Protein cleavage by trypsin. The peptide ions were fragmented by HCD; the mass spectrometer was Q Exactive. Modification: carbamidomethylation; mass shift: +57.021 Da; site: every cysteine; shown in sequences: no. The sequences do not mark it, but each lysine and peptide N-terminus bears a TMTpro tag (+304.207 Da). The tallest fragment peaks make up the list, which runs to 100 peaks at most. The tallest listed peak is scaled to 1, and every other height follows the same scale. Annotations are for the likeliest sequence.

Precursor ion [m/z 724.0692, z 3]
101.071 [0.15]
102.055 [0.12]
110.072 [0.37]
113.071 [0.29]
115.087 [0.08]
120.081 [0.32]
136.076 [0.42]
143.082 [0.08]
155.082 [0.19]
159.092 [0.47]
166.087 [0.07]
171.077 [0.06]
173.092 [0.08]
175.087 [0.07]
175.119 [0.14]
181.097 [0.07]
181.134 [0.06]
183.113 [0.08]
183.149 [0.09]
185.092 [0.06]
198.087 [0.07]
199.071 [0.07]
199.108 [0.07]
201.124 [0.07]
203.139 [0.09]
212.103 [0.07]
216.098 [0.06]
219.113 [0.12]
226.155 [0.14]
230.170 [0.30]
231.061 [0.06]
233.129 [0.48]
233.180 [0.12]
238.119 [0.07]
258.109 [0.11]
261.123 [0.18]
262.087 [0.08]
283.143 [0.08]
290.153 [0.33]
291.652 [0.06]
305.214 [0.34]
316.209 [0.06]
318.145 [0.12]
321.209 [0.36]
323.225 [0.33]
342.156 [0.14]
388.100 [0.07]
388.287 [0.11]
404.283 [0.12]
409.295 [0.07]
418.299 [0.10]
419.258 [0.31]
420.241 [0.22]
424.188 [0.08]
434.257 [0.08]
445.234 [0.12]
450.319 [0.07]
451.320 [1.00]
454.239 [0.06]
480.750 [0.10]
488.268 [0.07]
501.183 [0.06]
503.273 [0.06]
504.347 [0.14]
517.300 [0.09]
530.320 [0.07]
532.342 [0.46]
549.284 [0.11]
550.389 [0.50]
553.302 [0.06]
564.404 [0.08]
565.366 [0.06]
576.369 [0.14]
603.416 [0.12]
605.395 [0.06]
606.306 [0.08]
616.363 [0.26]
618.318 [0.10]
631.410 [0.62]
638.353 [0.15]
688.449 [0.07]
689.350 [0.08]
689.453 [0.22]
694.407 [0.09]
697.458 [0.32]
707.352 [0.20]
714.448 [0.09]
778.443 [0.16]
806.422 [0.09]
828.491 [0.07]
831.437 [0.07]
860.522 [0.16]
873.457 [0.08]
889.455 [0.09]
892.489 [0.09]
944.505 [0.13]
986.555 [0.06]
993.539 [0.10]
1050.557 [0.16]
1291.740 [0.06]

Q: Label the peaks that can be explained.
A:
y1 +K 451.320
y2 +V 550.389
y3 +F 697.458
y4 +Y 860.522
b1 +N 419.258
b2 +L 532.342
b3 +V 631.410
b4 +M(+15.99) 778.443
b5 +N 892.489
b6 +T 993.539
b7 +G 1050.557
b4-CH4SO 714.448
b5-CH4SO 828.491
b7-CH4SO 986.555
a2 504.347
a3 603.416
internal GPY 318.145
internal PYY 424.188
imm F 120.081
imm Y 136.076
cleaved tag 305.214

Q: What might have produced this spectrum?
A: NLVM(+15.99)NTGPYYFVK (prob. 99%)

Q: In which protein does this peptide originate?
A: Ribonuclease P protein subunit p40 (RPP40, O75818), residues 58 to 70.

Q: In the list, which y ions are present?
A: y1, y2, y3 and y4.

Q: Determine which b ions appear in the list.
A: b1, b2, b3, b4, b5, b6 and b7.